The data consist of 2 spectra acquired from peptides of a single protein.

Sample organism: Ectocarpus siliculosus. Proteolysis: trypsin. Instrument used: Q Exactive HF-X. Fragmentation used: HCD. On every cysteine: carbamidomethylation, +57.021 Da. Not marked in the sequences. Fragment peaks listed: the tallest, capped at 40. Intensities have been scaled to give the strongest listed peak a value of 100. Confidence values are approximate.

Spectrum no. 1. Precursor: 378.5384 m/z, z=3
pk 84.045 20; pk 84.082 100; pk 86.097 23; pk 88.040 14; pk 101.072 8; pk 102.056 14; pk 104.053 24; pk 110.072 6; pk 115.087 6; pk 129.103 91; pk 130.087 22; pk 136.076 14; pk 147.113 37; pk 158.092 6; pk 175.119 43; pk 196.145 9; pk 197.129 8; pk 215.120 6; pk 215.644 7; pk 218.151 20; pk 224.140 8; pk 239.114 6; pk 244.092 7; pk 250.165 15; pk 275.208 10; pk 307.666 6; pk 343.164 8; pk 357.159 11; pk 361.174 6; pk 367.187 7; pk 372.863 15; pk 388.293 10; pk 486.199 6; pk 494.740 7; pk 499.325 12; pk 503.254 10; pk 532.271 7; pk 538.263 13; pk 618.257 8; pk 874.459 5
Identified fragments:
imm. K-17: 84.082
y1-18: 129.103
y1: 147.113
imm. M: 104.053
imm. L/I: 86.097
y1-17: 130.087
imm. E-18: 84.045
precursor-17^3: 372.863
y4-17^2: 250.165
imm. D: 88.040
imm. E: 102.056
y4-17: 499.325
b3-17: 357.159
y2: 275.208
y8^2: 503.254
y3: 388.293
imm. Q: 101.072
b5: 618.257
y8-17^2: 494.740
b4-17: 486.199
y7: 874.459
Proposed peptide: KMNEDQLKK (prob. 0.99)

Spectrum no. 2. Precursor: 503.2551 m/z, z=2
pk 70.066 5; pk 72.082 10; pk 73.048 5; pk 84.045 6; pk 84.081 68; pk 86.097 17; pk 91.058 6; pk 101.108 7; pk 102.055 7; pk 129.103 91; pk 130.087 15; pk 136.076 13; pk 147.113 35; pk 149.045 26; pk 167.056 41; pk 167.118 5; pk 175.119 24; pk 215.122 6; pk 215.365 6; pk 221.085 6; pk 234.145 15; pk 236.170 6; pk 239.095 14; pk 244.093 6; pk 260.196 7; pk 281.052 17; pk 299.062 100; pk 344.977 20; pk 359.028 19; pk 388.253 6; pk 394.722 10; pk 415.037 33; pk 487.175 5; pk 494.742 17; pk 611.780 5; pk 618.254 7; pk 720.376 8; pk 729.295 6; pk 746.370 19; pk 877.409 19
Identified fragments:
y1-18: 129.103
imm. K-17: 84.081
y1: 147.113
y6: 746.370
y7: 877.409
imm. L/I: 86.097
precursor-17^2: 494.742
y1-17: 130.087
y2: 260.196
b5: 618.254
imm. E: 102.055
a1: 101.108
y3: 388.253
imm. E-18: 84.045
internal-NEDQ: 487.175
Proposed peptide: KMNEDQLK (prob. 0.99)

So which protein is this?
Uncharacterized protein (Esi_0283_0013, D8LK88).

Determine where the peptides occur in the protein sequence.
KMNEDQLK (837-844), KMNEDQLKK (837-845).

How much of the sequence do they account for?
Sequence coverage is 1% (9 of 902 residues).